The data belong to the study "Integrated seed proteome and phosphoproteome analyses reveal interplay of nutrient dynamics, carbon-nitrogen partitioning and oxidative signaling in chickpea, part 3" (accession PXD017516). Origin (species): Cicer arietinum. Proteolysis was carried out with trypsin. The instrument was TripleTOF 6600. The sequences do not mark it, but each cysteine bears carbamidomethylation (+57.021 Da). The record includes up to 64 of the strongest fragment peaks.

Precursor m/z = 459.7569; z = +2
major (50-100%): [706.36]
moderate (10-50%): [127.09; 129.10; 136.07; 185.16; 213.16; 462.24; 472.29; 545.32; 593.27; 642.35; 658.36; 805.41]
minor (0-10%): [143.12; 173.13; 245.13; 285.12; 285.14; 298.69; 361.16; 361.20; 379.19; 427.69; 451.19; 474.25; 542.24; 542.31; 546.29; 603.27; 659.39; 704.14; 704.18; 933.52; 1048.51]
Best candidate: LVLMATDR (prob. 98%)
Modified residues: none | Calculated mass: 917.5004 Da | Intensity explained: 47% | Cleavages seen: 4 of 7 | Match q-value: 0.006 | Measured neutral mass: 917.499 Da
Fragment ions:
* 185.16 = a(2)
* 213.16 = b(2)
* 462.24 = y(4)
* 593.27 = y(5)
* 706.36 = y(6)
* 805.41 = y(7)